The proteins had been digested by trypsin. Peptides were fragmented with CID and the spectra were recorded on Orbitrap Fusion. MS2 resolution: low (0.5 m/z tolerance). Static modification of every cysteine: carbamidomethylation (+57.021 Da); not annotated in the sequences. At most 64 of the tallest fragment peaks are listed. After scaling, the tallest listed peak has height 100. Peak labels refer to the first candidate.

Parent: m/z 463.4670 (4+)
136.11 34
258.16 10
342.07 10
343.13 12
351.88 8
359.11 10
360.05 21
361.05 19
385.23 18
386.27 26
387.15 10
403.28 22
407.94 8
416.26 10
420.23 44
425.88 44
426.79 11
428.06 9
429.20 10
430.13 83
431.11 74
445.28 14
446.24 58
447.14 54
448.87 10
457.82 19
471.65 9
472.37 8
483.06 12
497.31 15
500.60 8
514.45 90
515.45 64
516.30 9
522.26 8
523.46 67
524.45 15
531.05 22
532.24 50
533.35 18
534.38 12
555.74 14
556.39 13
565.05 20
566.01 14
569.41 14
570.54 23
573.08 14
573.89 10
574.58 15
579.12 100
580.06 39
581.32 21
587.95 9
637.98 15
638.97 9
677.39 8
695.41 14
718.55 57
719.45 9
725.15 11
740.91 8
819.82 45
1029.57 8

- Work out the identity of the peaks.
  {"y3": 403.28, "y4": 532.24, "y5": 695.41, "b7 2+": 457.82, "b9 2+": 579.12, "b11 2+": 725.15, "y2-NH3": 258.16, "y3-H2O": 385.23, "b7-H2O 2+": 448.87, "y3-NH3 or b9 3+": 386.27, "imm(Y)": 136.11, "y4 13C": 533.35}

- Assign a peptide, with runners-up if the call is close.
  LTHFDHYNQYEQQK (prob. 0.99)

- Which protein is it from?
  Chromodomain-helicase-DNA-binding protein 7 (CHD7, Q9P2D1), residues 66 to 79.

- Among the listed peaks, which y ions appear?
  y3, y4 and y5.

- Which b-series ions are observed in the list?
  b7, b9 and b11.

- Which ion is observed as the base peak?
  You are looking at b9 2+ at m/z 579.12, which corresponds to the first 9 residues (LTHFDHYNQ), charge 2+.